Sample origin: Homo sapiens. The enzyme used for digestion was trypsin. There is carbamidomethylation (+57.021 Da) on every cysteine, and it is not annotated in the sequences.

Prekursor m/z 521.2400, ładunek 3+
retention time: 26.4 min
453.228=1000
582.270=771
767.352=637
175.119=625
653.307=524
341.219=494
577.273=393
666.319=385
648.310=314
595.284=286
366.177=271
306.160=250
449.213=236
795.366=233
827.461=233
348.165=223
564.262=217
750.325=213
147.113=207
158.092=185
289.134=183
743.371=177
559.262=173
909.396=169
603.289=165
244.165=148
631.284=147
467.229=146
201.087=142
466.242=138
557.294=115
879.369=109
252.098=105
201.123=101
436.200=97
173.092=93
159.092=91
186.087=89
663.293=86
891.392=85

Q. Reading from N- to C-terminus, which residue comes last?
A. That is arginine (R).

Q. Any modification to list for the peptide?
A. No, none to report.

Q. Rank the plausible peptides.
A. EVHTQAENAEFMR
Certainty: confident

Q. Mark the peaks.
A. 175.119 (y1); 306.160 (y2); 453.228 (y3); 582.270 (y4); 653.307 (y5); 767.352 (y6); 366.177 (b3); 467.229 (b4); 595.284 (b5); 666.319 (b6); 795.366 (b7); 158.092 (y1-17); 289.134 (y2-17); 436.200 (y3-17); 564.262 (y4-18); 750.325 (y6-17); 879.369 (y7-17); 348.165 (b3-18); 449.213 (b4-18); 577.273 (b5-18); 648.310 (b6-18); 891.392 (b8-18); 201.123 (a2); 173.092 (int. AE-28); 186.087 (int. NA); 201.087 (int. AE); 466.242 (int. VHTQ)

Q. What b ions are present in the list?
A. b3, b4, b5, b6 and b7.